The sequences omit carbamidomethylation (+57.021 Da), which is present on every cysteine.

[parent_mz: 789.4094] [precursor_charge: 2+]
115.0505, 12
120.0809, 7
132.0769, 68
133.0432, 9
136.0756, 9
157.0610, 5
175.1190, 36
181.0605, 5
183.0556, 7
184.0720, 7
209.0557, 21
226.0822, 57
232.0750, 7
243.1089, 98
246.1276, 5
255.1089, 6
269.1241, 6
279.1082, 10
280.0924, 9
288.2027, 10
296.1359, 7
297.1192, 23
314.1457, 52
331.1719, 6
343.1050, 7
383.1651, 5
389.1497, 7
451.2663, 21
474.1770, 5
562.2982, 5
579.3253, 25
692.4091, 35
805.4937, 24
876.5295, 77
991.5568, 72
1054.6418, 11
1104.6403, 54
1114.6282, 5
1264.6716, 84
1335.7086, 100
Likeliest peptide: NQACLDALLQYLR
Confidence: very strong, 99%
Matched intensity: 80%
Measured neutral mass: 1576.804 Da
Stretches of unproven order: N1-Q2
Fragment matches: [(175.1190, "y1"), (288.2027, "y2"), (451.2663, "y3"), (579.3253, "y4"), (692.4091, "y5"), (805.4937, "y6"), (876.5295, "y7"), (991.5568, "y8"), (1104.6403, "y9"), (1264.6716, "y10"), (1335.7086, "y11"), (243.1089, "b2"), (314.1457, "b3"), (474.1770, "b4"), (562.2982, "y4-NH3"), (226.0822, "b2-NH3"), (296.1359, "b3-H2O"), (297.1192, "b3-NH3"), (232.0750, "internal-AC"), (389.1497, "internal-CLD"), (133.0432, "C(cam) immonium"), (136.0756, "Y immonium")]

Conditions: Species in the dataset: Spodoptera frugiperda and Trichoplusia ni. Experimental condition: strain: Sf21; material: cells; extract: tryptic peptides, high pH reversed-phase prefractionated; method: MaxQuant Andromeda peak list, HCD FTMS. The sample was digested using trypsin. Charge deconvolution was applied to those fragments whose charge was readable.